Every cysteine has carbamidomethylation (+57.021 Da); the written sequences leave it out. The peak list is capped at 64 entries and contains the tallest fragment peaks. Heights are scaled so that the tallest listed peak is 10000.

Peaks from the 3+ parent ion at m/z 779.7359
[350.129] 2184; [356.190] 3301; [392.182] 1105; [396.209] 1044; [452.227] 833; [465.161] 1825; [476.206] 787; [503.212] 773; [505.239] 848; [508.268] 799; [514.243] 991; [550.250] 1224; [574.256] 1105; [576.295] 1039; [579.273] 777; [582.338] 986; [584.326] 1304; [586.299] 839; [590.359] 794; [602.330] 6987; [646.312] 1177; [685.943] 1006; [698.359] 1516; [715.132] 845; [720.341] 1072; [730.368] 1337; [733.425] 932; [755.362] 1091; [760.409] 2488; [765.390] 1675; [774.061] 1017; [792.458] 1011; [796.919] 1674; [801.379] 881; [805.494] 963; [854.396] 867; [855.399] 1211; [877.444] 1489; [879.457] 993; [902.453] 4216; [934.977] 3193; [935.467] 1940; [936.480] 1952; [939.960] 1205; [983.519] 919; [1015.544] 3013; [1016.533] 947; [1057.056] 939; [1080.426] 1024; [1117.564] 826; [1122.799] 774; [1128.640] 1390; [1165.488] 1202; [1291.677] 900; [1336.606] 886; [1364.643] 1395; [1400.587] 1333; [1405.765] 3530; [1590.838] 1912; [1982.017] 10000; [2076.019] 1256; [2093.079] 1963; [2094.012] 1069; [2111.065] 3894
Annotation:
| m/z | ion |
|---|---|
| 356.190 | b3 |
| 392.182 | internal-LDY |
| 465.161 | internal-DYAD |
| 508.268 | y8^2+ |
| 602.330 | y5 |
| 760.409 | y12^2+ |
| 765.390 | y6 |
| 774.061 | p-17^3+ |
| 801.379 | b7-17 |
| 877.444 | y14^2+ |
| 902.453 | y7 |
| 934.977 | y15^2+ |
| 1015.544 | y8 |
| 1128.640 | y9 |
| 1291.677 | y10 |
| 1590.838 | y13 |
| 1982.017 | y16 |
| 2093.079 | y17-17 |
Best hit: NLQLDYADLYLIHYPVQMK [high, 99%]
Elemental formula: C109H165N25O30S; Bond coverage: 11 of 18

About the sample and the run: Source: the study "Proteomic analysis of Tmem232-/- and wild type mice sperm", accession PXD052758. The sample material stems from Mus musculus. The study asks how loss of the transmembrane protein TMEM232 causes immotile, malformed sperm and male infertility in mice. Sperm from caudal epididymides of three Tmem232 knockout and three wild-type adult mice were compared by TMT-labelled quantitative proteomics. Recorded for this sample: material: sperm from caudal epididymis; time: 8 weeks old; multiplexed genotypes: Tmem232 knockout and wild type. Protein digestion was performed with trypsin. Note that the instrument was timsTOF Pro. Fragment peaks have been charge-reduced to 1+ wherever their charge could be determined.